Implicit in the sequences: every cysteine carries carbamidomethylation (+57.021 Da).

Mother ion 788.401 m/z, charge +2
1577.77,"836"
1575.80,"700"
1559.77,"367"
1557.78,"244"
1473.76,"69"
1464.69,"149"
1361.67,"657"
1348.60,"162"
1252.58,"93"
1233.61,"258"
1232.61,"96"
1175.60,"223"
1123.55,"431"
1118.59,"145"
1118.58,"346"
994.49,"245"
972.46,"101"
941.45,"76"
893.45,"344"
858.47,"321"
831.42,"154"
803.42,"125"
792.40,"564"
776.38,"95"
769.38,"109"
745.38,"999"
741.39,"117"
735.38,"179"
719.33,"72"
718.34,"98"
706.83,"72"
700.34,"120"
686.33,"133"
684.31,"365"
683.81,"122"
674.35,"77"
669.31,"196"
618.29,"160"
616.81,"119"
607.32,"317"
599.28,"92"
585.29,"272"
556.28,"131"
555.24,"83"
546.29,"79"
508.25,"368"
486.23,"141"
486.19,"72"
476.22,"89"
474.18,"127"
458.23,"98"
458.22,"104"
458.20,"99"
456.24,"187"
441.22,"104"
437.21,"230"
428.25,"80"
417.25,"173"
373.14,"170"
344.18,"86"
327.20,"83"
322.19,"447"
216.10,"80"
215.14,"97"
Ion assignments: y7 at 745.38; precursor at 1575.80; y13 at 1361.67; y10 at 1118.58; y8 at 858.47; y11 at 1175.60; y4 at 417.25; b8 at 831.42; b7-H2O at 700.34; y12++ at 616.81; b7 at 718.34; b2 at 215.14; y12 at 1232.61; b3 at 344.18; y5 at 546.29; y6 at 674.35
Proposed sequence: TLEGGPYIAQEAQAK
Match probability: 99%
Modified residues: none
Chemical formula: C69H110N18O24
Calculated mass: 1574.7940 Da
Intensity explained: 32%
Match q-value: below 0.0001
Protein match: Signal peptide peptidase A (sppA, A0A0H3C8B4)
Location: 237-251
Organism: Caulobacter vibrioides
Residues the ladder does not order: T1-L2, P6-Y7, A12-K15

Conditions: The sample was taken from Caulobacter vibrioides NA1000. Experimental condition: strain: NA1000; material: whole cells. Digestion was done with trypsin. Instrument = timsTOF Pro.